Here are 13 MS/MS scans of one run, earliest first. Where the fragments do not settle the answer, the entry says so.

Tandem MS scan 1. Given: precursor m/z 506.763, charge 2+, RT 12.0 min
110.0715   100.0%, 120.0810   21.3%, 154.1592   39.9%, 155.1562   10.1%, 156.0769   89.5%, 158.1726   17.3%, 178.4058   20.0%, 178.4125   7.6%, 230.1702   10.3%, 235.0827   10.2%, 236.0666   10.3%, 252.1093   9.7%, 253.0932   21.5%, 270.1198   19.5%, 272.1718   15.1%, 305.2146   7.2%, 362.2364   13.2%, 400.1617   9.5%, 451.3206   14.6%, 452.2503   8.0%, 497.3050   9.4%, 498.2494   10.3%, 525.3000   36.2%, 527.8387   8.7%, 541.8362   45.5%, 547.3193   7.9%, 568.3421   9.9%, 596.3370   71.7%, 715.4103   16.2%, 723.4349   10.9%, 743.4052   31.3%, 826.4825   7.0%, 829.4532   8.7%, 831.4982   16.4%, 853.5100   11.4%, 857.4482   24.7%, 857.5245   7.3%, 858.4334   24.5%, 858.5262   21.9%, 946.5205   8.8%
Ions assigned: nothing assigned
Proposed peptide: not identified

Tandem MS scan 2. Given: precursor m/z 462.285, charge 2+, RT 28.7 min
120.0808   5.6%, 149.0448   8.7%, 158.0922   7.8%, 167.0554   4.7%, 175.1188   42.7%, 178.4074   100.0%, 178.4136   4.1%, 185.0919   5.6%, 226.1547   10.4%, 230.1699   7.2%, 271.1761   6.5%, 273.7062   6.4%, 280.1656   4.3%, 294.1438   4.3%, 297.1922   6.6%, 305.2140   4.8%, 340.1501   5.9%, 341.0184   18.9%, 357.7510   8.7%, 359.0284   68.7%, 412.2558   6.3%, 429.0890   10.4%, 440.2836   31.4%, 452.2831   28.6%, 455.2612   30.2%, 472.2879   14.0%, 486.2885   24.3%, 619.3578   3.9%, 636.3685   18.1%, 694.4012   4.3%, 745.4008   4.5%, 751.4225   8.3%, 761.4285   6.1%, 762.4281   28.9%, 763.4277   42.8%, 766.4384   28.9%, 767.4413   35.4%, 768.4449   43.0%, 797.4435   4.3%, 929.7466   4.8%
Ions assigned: nothing assigned
Proposed peptide: unassigned

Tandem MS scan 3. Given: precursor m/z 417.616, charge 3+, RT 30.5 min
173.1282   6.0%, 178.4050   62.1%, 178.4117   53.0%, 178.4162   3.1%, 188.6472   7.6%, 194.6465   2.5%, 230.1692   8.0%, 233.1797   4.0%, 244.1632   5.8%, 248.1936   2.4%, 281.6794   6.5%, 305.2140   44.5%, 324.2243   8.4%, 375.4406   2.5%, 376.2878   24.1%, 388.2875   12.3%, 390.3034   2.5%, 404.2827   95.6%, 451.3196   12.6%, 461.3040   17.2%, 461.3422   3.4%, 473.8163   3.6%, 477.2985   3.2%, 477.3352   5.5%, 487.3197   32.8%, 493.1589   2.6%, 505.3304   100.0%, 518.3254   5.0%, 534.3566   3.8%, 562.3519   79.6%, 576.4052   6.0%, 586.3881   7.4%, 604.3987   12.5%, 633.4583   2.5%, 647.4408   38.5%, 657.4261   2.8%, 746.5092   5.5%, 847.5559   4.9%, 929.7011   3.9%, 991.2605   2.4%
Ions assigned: nothing assigned
Proposed peptide: no reliable match

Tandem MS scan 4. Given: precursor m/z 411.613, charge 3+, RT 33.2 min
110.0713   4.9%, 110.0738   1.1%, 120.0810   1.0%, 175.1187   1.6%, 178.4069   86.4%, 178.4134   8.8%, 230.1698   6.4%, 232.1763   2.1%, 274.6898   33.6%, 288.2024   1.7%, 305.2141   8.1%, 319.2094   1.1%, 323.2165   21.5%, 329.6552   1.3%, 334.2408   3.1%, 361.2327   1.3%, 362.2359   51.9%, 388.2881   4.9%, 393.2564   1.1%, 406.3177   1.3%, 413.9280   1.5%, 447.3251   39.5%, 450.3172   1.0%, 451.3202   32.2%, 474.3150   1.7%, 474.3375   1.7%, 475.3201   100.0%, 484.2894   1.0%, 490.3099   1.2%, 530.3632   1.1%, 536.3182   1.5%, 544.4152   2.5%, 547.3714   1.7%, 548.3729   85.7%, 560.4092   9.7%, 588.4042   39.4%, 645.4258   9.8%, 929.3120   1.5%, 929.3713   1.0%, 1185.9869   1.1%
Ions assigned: nothing assigned
Proposed peptide: unassigned

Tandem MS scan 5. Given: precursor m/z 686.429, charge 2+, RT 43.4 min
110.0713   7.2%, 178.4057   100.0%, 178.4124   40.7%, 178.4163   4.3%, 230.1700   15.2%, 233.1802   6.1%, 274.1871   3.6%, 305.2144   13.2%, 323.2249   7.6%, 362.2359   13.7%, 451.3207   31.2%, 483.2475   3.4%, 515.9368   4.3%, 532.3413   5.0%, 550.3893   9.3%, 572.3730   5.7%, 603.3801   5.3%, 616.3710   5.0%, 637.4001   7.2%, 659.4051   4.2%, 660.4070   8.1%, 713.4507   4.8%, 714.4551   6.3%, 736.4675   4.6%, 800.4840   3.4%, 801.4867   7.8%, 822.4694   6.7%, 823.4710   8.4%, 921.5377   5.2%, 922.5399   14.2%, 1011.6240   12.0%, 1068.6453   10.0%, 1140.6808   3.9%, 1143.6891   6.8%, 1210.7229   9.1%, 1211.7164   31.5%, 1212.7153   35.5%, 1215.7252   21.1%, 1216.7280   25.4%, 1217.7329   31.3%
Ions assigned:
  305.2144 intact tag
  362.2359 b(1)
  451.3207 y(1)
  550.3893 y(2)
  572.3730 b(3)
  659.4051 b(4)
  713.4507 y(3)
  800.4840 y(4)
  822.4694 b(5)
  921.5377 b(6)
Proposed peptide: [TMTpro]-GPLSYVK[TMTpro]
Estimated probability: 75%
Runners-up: none in contention

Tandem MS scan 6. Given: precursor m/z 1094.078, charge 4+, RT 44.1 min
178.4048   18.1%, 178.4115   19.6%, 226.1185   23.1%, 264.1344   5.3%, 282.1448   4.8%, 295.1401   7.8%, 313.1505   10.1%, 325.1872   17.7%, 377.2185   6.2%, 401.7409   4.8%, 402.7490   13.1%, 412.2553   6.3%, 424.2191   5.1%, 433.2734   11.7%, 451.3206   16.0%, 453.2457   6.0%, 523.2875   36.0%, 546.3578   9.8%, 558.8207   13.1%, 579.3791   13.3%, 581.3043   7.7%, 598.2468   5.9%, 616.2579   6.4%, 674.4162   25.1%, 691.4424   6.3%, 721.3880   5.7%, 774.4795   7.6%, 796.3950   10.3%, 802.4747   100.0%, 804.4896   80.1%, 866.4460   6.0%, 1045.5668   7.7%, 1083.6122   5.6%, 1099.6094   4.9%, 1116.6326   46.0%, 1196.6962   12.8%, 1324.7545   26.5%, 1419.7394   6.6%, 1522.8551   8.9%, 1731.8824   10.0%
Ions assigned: nothing assigned
Proposed peptide: no peptide assigned

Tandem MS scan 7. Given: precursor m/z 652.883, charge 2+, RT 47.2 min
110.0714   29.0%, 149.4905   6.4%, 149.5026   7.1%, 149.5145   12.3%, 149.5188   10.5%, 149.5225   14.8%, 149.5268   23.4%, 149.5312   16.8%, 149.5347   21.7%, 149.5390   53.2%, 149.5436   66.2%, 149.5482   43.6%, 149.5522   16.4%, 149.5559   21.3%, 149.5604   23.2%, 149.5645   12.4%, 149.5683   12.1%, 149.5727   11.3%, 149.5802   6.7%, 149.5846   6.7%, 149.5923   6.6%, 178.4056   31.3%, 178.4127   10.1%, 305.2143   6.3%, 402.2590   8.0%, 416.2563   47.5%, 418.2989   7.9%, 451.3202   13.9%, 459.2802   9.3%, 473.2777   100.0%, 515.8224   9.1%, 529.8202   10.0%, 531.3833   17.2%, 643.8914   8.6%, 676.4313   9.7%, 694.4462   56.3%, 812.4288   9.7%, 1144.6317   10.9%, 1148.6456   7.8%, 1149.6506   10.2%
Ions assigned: nothing assigned
Proposed peptide: no confident match

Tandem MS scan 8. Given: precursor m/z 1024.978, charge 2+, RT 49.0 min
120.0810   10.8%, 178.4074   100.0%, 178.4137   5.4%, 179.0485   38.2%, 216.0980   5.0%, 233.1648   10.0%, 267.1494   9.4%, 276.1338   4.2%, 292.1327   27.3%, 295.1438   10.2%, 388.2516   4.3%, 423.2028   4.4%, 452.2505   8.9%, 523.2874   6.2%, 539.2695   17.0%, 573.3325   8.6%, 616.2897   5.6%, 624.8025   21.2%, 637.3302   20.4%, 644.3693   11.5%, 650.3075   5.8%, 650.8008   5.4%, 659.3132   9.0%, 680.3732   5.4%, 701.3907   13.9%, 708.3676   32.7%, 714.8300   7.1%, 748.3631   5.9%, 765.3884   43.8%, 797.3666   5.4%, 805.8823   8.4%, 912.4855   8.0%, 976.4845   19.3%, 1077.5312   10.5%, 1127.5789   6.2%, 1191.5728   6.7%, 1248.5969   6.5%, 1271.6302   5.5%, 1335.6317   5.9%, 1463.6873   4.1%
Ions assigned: nothing assigned
Proposed peptide: unidentified

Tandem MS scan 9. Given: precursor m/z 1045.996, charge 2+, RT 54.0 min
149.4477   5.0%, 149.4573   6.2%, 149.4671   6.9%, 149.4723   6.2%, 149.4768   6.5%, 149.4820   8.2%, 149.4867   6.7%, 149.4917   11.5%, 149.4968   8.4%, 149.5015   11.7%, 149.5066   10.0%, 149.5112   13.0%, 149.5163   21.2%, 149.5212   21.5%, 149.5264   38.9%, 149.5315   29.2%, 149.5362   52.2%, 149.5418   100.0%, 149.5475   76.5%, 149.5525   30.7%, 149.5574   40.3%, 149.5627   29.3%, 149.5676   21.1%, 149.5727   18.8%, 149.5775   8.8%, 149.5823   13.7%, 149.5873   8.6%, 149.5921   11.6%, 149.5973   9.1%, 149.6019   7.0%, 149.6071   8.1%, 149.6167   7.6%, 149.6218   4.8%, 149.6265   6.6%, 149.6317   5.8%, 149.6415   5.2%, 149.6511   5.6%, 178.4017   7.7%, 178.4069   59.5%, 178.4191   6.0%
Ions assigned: nothing assigned
Proposed peptide: no peptide assigned

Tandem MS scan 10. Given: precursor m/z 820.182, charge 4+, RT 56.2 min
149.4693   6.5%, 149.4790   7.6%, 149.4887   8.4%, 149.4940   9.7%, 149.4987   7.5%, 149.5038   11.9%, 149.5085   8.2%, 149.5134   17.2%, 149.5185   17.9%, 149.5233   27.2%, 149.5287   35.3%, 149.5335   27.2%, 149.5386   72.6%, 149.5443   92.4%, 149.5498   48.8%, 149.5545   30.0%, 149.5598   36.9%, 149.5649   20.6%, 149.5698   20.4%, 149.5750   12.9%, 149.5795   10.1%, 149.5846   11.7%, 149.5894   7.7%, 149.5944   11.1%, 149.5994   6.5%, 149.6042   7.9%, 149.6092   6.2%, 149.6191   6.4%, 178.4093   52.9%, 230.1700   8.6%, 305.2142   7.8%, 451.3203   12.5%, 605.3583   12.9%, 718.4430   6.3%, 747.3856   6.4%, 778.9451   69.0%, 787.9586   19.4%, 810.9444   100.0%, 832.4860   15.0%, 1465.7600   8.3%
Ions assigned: nothing assigned
Proposed peptide: unidentified

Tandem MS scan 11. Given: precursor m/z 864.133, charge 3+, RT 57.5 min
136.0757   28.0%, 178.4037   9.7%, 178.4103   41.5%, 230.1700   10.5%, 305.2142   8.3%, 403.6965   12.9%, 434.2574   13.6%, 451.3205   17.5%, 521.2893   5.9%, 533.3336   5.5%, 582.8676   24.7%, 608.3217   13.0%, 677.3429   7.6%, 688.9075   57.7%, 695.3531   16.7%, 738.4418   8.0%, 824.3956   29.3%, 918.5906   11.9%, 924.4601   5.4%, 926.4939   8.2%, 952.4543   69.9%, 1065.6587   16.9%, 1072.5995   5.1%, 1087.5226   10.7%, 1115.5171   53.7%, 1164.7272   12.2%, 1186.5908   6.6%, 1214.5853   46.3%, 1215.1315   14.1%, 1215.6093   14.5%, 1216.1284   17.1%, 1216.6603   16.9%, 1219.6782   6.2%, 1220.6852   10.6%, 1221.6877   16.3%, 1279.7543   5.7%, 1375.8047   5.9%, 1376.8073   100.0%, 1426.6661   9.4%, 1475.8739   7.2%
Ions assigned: nothing assigned
Proposed peptide: unidentified

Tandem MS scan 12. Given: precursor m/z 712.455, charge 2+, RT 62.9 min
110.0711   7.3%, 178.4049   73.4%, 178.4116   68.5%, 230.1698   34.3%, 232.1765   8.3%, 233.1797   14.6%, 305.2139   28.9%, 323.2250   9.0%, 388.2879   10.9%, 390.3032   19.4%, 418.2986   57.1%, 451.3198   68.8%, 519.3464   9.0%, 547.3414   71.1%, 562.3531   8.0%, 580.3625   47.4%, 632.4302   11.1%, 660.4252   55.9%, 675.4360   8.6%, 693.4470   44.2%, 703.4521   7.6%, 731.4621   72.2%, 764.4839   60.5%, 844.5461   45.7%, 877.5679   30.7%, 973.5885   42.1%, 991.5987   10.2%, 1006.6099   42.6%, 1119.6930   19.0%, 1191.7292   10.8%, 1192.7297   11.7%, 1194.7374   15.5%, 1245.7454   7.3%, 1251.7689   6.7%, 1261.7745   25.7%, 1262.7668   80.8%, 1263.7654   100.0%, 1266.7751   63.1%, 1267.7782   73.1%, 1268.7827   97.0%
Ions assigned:
  305.2139 intact tag
  390.3032 a(1)
  418.2986 b(1)
  451.3198 y(1)
  519.3464 a(2)
  547.3414 b(2)
  562.3531 y(2)-H2O
  580.3625 y(2)
  632.4302 a(3)
  660.4252 b(3)
  675.4360 y(3)-H2O
  693.4470 y(3)
  703.4521 p-H2O++
  731.4621 b(4)
  764.4839 y(4)
  844.5461 b(5)
  877.5679 y(5)
  973.5885 b(6)
  1006.6099 y(6)
Proposed peptide: [TMTpro]-LEIALEK[TMTpro]
Estimated probability: 90%
Runners-up: none in contention
Monoisotopic mass: 1422.8943 Da; Share of listed intensity explained: 49%; Source protein: Golgin subfamily A member 1 (GOLGA1, Q92805)

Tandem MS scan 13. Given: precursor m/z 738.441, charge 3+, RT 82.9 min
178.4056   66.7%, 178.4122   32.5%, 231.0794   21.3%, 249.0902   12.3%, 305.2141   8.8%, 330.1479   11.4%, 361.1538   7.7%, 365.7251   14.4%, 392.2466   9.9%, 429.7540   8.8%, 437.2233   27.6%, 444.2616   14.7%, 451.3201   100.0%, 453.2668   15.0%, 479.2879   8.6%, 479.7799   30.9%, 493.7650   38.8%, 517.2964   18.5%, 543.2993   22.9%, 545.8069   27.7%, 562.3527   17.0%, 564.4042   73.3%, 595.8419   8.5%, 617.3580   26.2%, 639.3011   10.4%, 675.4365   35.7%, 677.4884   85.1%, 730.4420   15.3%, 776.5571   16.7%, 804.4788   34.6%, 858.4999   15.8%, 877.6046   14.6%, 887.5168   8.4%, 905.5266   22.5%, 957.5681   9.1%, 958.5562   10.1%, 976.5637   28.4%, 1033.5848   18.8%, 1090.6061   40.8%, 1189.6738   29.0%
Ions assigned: nothing assigned
Proposed peptide: no reliable match

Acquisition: Organism: Homo sapiens. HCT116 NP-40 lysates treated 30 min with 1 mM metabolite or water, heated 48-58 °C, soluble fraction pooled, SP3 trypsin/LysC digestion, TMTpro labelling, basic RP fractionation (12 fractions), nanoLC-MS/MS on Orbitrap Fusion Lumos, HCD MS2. Recorded for this sample: strain: HCT116; material: cell lysate; extract: soluble fraction after 48-58 °C heat gradient; multiplexed treatments: water control, O-acetyl-ADP-ribose, ADP-ribose, nicotinamide, NAD, AMP (1 mM each). Digested with trypsin. Spectra were recorded on Orbitrap Fusion Lumos using HCD fragmentation.